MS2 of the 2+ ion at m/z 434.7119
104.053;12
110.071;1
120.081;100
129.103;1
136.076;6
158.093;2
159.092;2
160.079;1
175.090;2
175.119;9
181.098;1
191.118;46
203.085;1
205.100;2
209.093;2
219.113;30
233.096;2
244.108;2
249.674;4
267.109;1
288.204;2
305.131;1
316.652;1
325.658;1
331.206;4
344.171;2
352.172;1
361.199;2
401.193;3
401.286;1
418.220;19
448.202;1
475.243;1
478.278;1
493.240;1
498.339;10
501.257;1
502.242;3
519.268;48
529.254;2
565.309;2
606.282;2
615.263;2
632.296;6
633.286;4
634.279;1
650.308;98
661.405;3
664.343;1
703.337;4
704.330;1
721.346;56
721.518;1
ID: FAMTGWR
Est. probability: 0.99
Alternatives: none close
Molecular formula: C40H57N11O9S | Calculated mass: 867.4061 Da | Explained intensity: 89% | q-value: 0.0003 | Protein: Aminotransferase (Celly_0638, F0RB71) | Residues: 240-246 | Protein's organism: Cellulophaga lytica | Neutral mass: 867.409 Da | Peptide ends: one end was not made by the enzyme | Stretches of unproven order: none
Fragment assignments: Imm-M (104.053); Imm-F (120.081); y1-17 (158.093); Imm-W (159.092); internal-AM-28 (175.090); y1 (175.119); a2 (191.118); internal-AM (203.085); internal-MT-28 (205.100); b2 (219.113); internal-MT (233.096); internal-GW (244.108); y5-18^2+ (316.652); y5^2+ (325.658); y2-17 (344.171); y6-18^2+ (352.172); y2 (361.199); y3-17 (401.193); y3 (418.220); y4-18 (501.257); y4-17 (502.242); y4 (519.268); y5-18 (632.296); y5-17 (633.286); y5 (650.308); y6-18 (703.337); y6 (721.346)

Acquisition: The study's record names Cellulophaga lytica and Pseudosulfitobacter pseudonitzschiae. Cleaved with trypsin. Acquired on Orbitrap Exploris 480 with HCD.